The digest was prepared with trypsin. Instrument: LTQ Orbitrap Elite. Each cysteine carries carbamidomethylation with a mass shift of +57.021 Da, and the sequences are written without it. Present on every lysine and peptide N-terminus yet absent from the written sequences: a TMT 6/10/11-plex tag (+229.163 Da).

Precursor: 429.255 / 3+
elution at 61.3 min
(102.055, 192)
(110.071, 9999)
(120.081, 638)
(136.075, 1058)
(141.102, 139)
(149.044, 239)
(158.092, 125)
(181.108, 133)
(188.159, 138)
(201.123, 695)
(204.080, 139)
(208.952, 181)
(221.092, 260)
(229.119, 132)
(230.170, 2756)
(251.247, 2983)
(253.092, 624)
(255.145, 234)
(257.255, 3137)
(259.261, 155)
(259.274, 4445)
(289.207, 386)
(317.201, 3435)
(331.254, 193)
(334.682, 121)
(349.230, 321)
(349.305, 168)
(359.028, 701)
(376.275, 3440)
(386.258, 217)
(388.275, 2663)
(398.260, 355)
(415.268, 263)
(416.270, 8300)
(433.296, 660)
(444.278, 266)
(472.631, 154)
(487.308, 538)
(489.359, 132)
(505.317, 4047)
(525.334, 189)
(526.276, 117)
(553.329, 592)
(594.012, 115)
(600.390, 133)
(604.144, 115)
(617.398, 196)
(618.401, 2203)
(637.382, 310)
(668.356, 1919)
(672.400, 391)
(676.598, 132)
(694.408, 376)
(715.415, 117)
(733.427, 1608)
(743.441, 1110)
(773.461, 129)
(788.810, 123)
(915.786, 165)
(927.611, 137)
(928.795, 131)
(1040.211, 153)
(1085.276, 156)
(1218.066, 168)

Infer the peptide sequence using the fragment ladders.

The precursor's neutral mass is 1284.743 Da, given m/z 429.255 and charge 3+.

Beginning at water plus a proton (19.018), read the y ions from the C-terminus:
y1 376.275: +357.257 = K(+229.16)
y2 505.317: +129.042 = E
y3 618.401: +113.084 = L/I
y4 733.427: +115.026 = D
MH+ - last y ion: 552.32 = a gap (residues unknown)

In the b series, reading runs from the N-terminus and begins at a proton (1.007):
b1 317.201: +316.194 = S with the terminal +229.16
b2 416.270: +99.069 = V
b3 553.329: +137.059 = H
b4 668.356: +115.027 = D
From the end of the b ladder to the whole peptide (MH+, less water): 599.38 = a gap (residues unknown)

The match is the peptide SVHDLEK. Its calculated mass is 1284.744 Da. These steps cannot tell L from I.

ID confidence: very high, 99%
Assigned peaks: immonium H = 110.07 | b2 = 416.27 | y2 = 505.32 | y1 = 376.28 | b1 = 317.20 | intact tag = 230.17 | a2 = 388.28 | y3 = 618.40 | b4 = 668.36 | y4 = 733.43 | int(DL-CO) = 201.12 | int(HD) = 253.09 | b3 = 553.33 | y2-H2O = 487.31 | a1 = 289.21 | b2-H2O = 398.26 | immonium E = 102.06 | a3 = 525.33 | y3-H2O = 600.39 | int(DL) = 229.12 | b4++ = 334.68 | y4-H2O = 715.42